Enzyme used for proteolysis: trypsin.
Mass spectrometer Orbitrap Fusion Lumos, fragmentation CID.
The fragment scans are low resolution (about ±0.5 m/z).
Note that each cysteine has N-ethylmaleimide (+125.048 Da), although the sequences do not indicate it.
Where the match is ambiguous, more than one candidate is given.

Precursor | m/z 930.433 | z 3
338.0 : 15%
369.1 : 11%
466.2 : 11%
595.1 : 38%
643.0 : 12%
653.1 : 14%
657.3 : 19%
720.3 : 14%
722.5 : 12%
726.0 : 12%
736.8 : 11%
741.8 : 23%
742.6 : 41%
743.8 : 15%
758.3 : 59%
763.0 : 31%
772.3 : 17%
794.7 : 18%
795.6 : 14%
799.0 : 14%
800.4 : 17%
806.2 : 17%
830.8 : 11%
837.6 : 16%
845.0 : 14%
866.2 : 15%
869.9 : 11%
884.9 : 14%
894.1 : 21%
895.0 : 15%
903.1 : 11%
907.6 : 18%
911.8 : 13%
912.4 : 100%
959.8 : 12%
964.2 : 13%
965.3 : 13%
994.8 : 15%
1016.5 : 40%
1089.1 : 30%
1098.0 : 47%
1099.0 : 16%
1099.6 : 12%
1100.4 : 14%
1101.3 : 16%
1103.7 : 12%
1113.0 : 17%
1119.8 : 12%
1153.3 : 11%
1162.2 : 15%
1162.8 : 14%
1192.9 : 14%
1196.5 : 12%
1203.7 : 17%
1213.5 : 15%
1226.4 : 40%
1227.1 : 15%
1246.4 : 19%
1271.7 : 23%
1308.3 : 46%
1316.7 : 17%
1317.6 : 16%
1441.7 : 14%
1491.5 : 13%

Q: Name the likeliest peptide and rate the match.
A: {"TVHVSTYQAASGAGAAAMDELYEQYR": "confident"}

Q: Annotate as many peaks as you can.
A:
- y3+, 466.2
- y4+, 595.1
- y5+, 758.3
- y9+, 1246.4
- y14++, 794.7
- y16++, 866.2
- b16++, 736.8
- b17++, 772.3
- b20++, 959.8
- b21++, 1016.5
- b22++, 1098.0
- b23++, 1162.8
- b25++, 1308.3
- b22-H2O++, 1089.1
- y2+ or b3+, 338.0
- y23++ or b24++, 1226.4

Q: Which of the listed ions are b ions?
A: b16, b17, b20, b21, b22, b23 and b25.

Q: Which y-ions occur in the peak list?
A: y3, y4, y5, y9, y14 and y16.

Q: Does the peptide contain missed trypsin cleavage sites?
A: No.

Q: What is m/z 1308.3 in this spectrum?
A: You are looking at b25++ at m/z 1308.3, which corresponds to the first 25 residues (TVHVSTYQAASGAGAAAMDELYEQY), charge 2+.